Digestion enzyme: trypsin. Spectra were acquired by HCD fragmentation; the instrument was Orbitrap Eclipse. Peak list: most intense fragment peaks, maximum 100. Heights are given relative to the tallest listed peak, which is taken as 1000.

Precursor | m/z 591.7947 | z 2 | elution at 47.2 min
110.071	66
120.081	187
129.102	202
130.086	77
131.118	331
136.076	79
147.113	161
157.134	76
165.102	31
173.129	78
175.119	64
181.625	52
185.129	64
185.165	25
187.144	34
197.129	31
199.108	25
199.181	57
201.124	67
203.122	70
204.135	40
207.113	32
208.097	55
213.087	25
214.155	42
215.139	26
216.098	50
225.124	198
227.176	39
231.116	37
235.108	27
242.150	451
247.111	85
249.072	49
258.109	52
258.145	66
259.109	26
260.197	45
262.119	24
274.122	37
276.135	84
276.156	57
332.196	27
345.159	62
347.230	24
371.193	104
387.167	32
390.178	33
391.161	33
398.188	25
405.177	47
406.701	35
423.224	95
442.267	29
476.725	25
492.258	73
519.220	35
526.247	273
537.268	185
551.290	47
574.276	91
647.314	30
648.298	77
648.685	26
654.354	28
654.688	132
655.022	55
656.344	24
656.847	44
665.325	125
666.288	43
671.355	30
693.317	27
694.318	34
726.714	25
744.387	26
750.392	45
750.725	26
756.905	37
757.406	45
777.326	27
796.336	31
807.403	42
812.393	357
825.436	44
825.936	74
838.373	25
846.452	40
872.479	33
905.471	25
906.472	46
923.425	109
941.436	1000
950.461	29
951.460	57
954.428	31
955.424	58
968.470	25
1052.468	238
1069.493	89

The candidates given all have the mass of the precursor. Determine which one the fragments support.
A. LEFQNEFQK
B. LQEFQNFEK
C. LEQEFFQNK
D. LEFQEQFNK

B, sequence LQEFQNFEK. Matches among the b and y ions: 4 for A, 11 for B, 6 for C and 4 for D.

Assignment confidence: 0.99
Marked peaks:
ion	m/z
imm(F)	120.08
y1-H2O	129.10
y1-NH3	130.09
y1	147.11
a2	214.16
b2-NH3	225.12
b2	242.15
internal QE	258.11
y2-H2O	258.15
internal NF	262.12
internal FQ	276.14
y2	276.16
b3	371.19
internal QEF-H2O	387.17
internal FQN	390.18
internal NFE	391.16
y6-NH3++	398.19
internal QEF	405.18
y6++	406.70
y3	423.22
internal EFQN	519.22
y8-H2O++	526.25
y4	537.27
y5-H2O	647.31
y5-NH3	648.30
y5	665.33
y6	812.39
y7-H2O	923.43
y7	941.44
y8-NH3	1052.47
y8	1069.49